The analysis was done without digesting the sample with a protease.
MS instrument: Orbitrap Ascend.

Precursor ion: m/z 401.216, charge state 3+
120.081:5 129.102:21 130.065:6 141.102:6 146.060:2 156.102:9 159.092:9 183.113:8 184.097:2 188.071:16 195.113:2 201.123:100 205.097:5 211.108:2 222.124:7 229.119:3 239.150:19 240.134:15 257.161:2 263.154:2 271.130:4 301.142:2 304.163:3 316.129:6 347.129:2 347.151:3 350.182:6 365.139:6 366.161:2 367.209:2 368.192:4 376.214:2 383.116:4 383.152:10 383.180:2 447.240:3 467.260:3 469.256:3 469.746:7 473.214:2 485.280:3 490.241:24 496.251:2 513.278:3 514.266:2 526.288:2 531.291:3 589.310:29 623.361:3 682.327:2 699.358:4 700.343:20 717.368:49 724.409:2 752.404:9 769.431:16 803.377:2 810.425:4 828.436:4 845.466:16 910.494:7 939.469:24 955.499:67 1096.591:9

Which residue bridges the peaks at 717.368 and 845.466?
For a gap of 128.098, the match is lysine (K), with residue mass 128.095.

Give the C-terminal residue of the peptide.
It is tryptophan (W).

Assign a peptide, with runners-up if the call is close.
DIQKQVREW [confident]

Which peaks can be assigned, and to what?
y1 (205.097), y3 (490.241), y4 (589.310), y5 (717.368), y6 (845.466), b2 (229.119), y2-H2O (316.129), y3-NH3 (473.214), y5-H2O (699.358), y5-NH3 (700.343), y5-H2O^2 (350.182), y6-NH3 (828.436), b2-H2O (211.108), b4-H2O (467.260), a2 (201.123), int QK (257.161), int QVRE (513.278), immonium W (159.092)

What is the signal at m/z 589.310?
The ion observed at m/z 589.310 is y4. It represents the last 4 residues (VREW), charge 1+.